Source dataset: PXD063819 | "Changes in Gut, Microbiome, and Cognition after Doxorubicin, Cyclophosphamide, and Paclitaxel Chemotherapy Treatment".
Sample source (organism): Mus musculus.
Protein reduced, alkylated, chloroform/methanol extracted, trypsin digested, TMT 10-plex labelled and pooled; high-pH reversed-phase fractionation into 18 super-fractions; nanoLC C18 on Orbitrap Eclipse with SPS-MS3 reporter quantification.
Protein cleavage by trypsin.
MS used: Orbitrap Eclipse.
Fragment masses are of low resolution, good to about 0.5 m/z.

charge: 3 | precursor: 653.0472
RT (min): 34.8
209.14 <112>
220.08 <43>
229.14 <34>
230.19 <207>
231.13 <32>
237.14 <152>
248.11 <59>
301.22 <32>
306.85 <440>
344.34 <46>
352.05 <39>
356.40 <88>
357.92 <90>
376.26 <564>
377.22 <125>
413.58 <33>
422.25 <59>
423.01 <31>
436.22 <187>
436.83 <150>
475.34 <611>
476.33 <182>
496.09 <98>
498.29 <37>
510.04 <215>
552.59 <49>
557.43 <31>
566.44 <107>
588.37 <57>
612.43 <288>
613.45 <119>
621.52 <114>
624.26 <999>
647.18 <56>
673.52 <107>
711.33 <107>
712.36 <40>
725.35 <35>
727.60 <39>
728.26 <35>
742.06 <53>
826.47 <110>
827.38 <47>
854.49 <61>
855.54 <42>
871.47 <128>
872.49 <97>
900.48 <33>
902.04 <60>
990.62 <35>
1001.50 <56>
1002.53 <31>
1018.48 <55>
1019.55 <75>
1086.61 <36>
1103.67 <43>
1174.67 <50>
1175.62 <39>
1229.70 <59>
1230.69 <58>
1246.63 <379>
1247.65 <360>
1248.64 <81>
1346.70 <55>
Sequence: [TMT6plex]-RENLEFIDVHVK[TMT6plex] (0.99)
Elemental formula: C83[13C]8H147N21[15N]2O24; Calculated mass: 1956.1198 Da; Share of listed intensity explained: 71%; Cleavages seen: 7 of 11; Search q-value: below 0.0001; Source protein: Leukocyte elastase inhibitor A (Serpinb1a, Q9D154); Residues: 261-272; Taxon: Mus musculus; Neutral mass: 1956.120 Da; Residues whose order the peaks leave open: R1-E5
Assignments:
306.85,y3^2
356.40,y4^2
376.26,y1
377.22,y1 13C
436.22,b5^2
475.34,y2
476.33,y2 13C
498.29,b2-NH3
510.04,b6^2
557.43,b7-H2O^2
566.44,b7^2
612.43,y3
613.45,y3 13C
624.26,b8^2
673.52,b9^2
711.33,y4
712.36,y4 13C
725.35,b4-NH3
742.06,b10^2
826.47,y5
827.38,y5 13C
854.49,b5-NH3
855.54,b5-NH3 13C
871.47,b5
1001.50,b6-NH3
1002.53,b6-NH3 13C
1018.48,b6
1086.61,y7
1246.63,b8
1247.65,b8 13C